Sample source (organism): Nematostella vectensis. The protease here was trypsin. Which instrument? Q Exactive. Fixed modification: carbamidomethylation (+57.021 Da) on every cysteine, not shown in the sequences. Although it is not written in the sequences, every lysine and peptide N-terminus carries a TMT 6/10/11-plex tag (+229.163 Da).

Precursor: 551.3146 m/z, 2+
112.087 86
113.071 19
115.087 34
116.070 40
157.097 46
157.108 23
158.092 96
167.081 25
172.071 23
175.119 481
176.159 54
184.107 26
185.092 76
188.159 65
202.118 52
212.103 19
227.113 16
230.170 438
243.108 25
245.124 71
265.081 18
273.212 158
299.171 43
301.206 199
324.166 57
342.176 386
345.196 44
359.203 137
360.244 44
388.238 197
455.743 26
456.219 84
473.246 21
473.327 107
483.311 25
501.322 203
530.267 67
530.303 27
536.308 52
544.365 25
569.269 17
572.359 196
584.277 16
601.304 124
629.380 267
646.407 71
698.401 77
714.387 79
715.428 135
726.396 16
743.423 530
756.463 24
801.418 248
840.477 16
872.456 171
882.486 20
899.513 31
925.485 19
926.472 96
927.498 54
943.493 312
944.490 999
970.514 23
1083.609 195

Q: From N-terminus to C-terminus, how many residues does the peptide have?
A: Length: 9 residues.

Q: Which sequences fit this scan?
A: ASIAGNPSR, 99%

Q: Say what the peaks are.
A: 112.087 is Imm-R-NH3, 157.097 is internal PS-CO, 157.108 is y1-H2O, 158.092 is y1-NH3, 167.081 is internal PS-H2O, 172.071 is internal GN, 175.119 is y1, 184.107 is internal NP-CO, 185.092 is internal PS, 212.103 is internal NP, 230.170 is tag ion, 243.108 is internal AGN, 245.124 is y2-NH3, 273.212 is a1, 301.206 is b1, 342.176 is y3-NH3, 359.203 is y3, 360.244 is a2, 388.238 is b2, 456.219 is y4-NH3, 473.246 is y4, 473.327 is a3, 483.311 is b3-H2O, 501.322 is b3, 530.267 is y5, 544.365 is a4, 572.359 is b4, 584.277 is y6-NH3, 601.304 is y6, 629.380 is b5, 714.387 is y7, 715.428 is a6, 726.396 is b6-NH3, 743.423 is b6, 801.418 is y8, 840.477 is b7

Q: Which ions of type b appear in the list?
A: b1, b2, b3, b4, b5, b6 and b7.

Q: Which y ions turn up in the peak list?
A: y1, y3, y4, y5, y6, y7 and y8.